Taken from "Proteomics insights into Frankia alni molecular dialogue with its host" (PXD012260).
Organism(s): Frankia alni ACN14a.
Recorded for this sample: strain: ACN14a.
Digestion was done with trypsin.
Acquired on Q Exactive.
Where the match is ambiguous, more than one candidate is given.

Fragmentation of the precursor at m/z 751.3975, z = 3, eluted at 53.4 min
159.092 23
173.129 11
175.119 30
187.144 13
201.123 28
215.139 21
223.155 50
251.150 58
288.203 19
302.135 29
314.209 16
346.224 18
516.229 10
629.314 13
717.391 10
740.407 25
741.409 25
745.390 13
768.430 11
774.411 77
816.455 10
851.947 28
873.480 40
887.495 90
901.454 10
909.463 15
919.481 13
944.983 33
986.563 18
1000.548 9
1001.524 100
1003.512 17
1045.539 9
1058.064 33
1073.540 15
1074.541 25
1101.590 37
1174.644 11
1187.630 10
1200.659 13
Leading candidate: HLLADTEVWAVVGLSNDTRR - 0.90
Share of listed intensity explained: 43%
Cleavages seen: 6 of 19
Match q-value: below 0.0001
Neutral mass: 2251.171 Da
Order taken from the database: T6-R19
Fragment assignments:
159.092 23 Imm-W
173.129 11 int(LS-CO)
175.119 30 y1
187.144 13 unknown
201.123 28 int(LS)
215.139 21 unknown
223.155 50 a2
251.150 58 b2
288.203 19 unknown
302.135 29 unknown
314.209 16 unknown
346.224 18 b3-H2O
516.229 10 unknown
629.314 13 unknown
717.391 10 unknown
740.407 25 unknown
741.409 25 unknown
745.390 13 p-H2O³⁺
768.430 11 unknown
774.411 77 unknown
816.455 10 unknown
851.947 28 y15²⁺
873.480 40 unknown
887.495 90 unknown
901.454 10 y8-NH3
909.463 15 y16²⁺
919.481 13 unknown
944.983 33 y17²⁺
986.563 18 unknown
1000.548 9 unknown
1001.524 100 y18²⁺
1003.512 17 unknown
1045.539 9 unknown
1058.064 33 y19²⁺
1073.540 15 unknown
1074.541 25 unknown
1101.590 37 unknown
1174.644 11 unknown
1187.630 10 unknown
1200.659 13 unknown